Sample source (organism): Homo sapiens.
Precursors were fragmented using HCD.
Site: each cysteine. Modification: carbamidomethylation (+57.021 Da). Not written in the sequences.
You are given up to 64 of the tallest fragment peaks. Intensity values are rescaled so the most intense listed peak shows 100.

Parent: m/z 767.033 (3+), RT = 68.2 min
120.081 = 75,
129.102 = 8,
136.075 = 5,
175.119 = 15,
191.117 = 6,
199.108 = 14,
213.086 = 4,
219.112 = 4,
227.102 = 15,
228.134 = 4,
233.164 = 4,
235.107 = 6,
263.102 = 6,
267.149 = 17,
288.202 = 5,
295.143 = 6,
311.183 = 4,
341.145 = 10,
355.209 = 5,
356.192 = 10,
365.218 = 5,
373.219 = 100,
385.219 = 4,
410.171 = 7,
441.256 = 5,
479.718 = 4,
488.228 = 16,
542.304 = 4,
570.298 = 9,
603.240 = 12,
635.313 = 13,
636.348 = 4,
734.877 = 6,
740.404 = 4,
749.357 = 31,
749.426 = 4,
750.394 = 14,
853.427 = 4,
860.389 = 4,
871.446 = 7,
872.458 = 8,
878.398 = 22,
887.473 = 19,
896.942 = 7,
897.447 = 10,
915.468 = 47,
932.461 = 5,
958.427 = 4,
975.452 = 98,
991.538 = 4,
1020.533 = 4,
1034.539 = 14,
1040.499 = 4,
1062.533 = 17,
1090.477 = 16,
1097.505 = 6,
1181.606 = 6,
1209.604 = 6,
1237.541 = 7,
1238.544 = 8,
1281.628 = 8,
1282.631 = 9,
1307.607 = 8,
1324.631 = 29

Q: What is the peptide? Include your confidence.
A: (+43.01)-ALGREPTFFFDPENFDPTR [confident]

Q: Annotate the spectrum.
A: y3 = 373.219, y8 = 975.452, Imm-F = 120.081, b8 = 915.468, y6 = 749.357, b11 = 1324.631, y7 = 878.398, a8 = 887.473, b9 = 1062.533, int. FF-CO = 267.149, y9 = 1090.477, y8(2+) = 488.228, y1 = 175.119, int. EP = 227.102, int. PT = 199.108, b7-H2O = 750.394, a9 = 1034.539, y5 = 635.313, int. PENFD = 603.240, y3-NH3 = 356.192, int. PEN = 341.145, b5 = 570.298, b11-NH3 = 1307.607, y10 isotope = 1238.544, y10 = 1237.541, int. FFD = 410.171, int. FF = 295.143, a10 = 1181.606, b10 = 1209.604, int. FD-CO = 235.107, int. FD = 263.102, b4 = 441.256, y3-H2O = 355.209, y7-H2O = 860.389, a5 = 542.304, y8-NH3 = 958.427, b2 = 228.134, y8-NH3(2+) = 479.718, int. DP = 213.086